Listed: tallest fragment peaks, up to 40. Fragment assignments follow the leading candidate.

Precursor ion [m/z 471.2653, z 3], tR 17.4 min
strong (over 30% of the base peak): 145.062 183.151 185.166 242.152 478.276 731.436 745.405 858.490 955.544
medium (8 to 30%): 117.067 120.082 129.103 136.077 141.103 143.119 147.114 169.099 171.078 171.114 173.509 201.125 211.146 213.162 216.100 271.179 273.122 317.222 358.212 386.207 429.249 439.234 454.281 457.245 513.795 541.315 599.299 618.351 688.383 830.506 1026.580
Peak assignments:
a2 117.067
imm F 120.082
y1-H2O 129.103
internal AP-CO 141.103
internal GL-CO 143.119
b2 145.062
y1 147.114
internal AP 169.099
internal GL 171.114
internal PL-CO 183.151
internal PL 211.146
b3 216.100
internal AGL 242.152
b4 273.122
y3 317.222
a5 358.212
b5 386.207
a6 429.249
b6-H2O 439.234
y4 454.281
b6 457.245
y9++ 478.276
y10++ 513.795
y5 541.315
y6 688.383
y7 745.405
y8 858.490
y9 955.544
y10 1026.580
Putative IDs:
1) SGAGLAPLGFSHGLK: high
Elemental formula: C64H102N18O18
Calculated monoisotopic mass: 1410.7619 Da
Mass error: +8.6 ppm
Intensity explained: 80%
Precursor neutral mass: 1410.774 Da
Stretches of unproven order: S1-G2, G13-L14

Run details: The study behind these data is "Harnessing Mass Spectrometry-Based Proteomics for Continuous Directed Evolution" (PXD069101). The sample originates from Saccharomyces cerevisiae. Yeast OrthoRep populations carrying the Arabidopsis methionine synthases AtMS1 or AtMS2 were continuously evolved under rising selenomethionine in methionine-free medium. Label-free untargeted proteomics compared evolved with unevolved (starter) populations of each enzyme to assess target enzyme abundance and host methionine metabolic adaptation. The sample: method: nano C18 LC, Orbitrap Fusion DDA, label-free. Proteolysis was carried out with trypsin. Ions fragmented via HCD.